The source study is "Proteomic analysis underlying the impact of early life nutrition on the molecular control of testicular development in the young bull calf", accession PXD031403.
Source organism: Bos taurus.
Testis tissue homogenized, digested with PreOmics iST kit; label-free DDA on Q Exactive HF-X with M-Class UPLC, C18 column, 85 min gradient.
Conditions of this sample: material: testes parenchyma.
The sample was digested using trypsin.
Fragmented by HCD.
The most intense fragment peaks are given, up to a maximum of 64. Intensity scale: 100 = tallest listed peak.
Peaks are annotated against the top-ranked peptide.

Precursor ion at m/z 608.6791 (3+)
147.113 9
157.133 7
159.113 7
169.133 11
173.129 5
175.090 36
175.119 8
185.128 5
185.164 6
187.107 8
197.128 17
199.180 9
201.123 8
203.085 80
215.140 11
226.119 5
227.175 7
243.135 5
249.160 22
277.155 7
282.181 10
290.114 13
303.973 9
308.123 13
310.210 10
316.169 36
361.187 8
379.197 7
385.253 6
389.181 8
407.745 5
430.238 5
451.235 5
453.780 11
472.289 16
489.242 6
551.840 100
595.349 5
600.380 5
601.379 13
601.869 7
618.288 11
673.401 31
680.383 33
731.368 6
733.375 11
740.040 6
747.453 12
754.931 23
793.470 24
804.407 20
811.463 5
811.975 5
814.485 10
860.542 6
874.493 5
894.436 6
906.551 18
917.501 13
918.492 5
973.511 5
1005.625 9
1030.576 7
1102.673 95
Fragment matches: 175.119: y1 | 385.253: y3 | 472.289: y4 | 680.383: y6 | 793.470: y7 | 906.551: y8 | 453.780: y8^2 | 1005.625: y9 | 1102.673: y10 | 551.840: y10^2 | 601.379: y11^2 | 673.401: y13^2 | 754.931: y14^2 | 203.085: b2 | 316.169: b3 | 175.090: a2 | 157.133: internal AL-CO | 159.113: internal SV-CO | 169.133: internal VP-CO | 185.128: internal AL | 187.107: internal SV | 197.128: internal VP | 199.180: internal LL-CO | 227.175: internal LL | 249.160: internal LY-CO | 277.155: internal LY | 290.114: internal YGS-H2O | 308.123: internal YGS | 310.210: internal PVL
Top candidate: MALYGSVPVLLAHSPLR, probability 99%
Elemental formula: C84H138N22O21S
Calculated monoisotopic mass: 1823.0128 Da
Error: +1.5 ppm
Bonds covered: 12 of 16
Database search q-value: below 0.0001
Protein match: Neutral alpha-glucosidase AB (GANAB, F1N6Y1)
Residues: 315-331
Observed mass: 1823.015 Da